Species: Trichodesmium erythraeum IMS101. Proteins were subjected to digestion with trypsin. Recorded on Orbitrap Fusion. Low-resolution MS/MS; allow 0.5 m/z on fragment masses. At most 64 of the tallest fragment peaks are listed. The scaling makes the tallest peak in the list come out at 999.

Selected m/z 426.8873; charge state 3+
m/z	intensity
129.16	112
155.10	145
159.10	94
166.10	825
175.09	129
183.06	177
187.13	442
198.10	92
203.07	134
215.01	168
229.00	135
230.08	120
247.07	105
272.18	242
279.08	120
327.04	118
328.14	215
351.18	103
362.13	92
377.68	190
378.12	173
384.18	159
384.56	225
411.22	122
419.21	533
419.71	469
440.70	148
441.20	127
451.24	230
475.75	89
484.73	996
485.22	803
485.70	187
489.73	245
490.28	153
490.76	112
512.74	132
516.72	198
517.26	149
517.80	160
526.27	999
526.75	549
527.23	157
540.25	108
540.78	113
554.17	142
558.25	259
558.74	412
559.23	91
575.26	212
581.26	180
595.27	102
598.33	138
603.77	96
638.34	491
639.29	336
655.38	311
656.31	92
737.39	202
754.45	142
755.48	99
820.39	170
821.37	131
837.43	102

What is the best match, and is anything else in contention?
VM(+15.99)MM(+15.99)VGGLRPR
Probability correct: 95%

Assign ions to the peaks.
- y1+, 175.09
- b2-H2O+, 229.00
- b2+, 247.07
- y2+, 272.18
- y6++, 328.14
- y7++, 377.68
- b3+, 378.12
- y3-NH3+, 411.22
- y8++, 451.24
- y9++, 516.72
- y5+, 598.33
- y6+, 655.38
- y6+ iso1, 656.31
- y7+, 754.45